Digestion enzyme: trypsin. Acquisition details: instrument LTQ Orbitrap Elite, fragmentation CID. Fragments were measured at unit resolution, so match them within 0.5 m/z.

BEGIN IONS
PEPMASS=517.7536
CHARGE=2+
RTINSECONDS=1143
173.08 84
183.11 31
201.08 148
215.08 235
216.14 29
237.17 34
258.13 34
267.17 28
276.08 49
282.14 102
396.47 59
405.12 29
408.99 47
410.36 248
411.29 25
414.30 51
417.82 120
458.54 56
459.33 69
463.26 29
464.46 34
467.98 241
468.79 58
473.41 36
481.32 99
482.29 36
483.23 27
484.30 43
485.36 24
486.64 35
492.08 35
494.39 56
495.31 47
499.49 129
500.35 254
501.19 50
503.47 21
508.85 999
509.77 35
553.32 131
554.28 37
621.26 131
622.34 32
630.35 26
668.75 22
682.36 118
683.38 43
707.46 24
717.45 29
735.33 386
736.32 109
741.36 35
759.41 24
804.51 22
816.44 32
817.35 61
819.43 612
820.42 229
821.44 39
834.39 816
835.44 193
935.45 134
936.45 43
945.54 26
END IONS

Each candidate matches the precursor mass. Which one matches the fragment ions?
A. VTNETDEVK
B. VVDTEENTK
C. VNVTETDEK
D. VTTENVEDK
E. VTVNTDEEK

E fits best.

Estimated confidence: almost certain
Identified fragments:
* 508.85 = prec-H2O++
* 834.39 = y7+
* 735.33 = y6+
* 835.44 = y7+ isotope
* 201.08 = b2+
* 935.45 = y8+
* 621.26 = y5+
* 417.82 = y7++
* 736.32 = y6+ isotope
* 282.14 = b3-H2O+
* 173.08 = a2+
* 817.35 = y7-NH3+
* 414.30 = b4+
* 276.08 = y2+
* 936.45 = y8+ isotope
* 741.36 = b7-H2O+
* 258.13 = y2-H2O+
* 816.44 = y7-H2O+
* 622.34 = y5+ isotope
* 183.11 = b2-H2O+
* 405.12 = y3+
* 630.35 = b6+
* 759.41 = b7+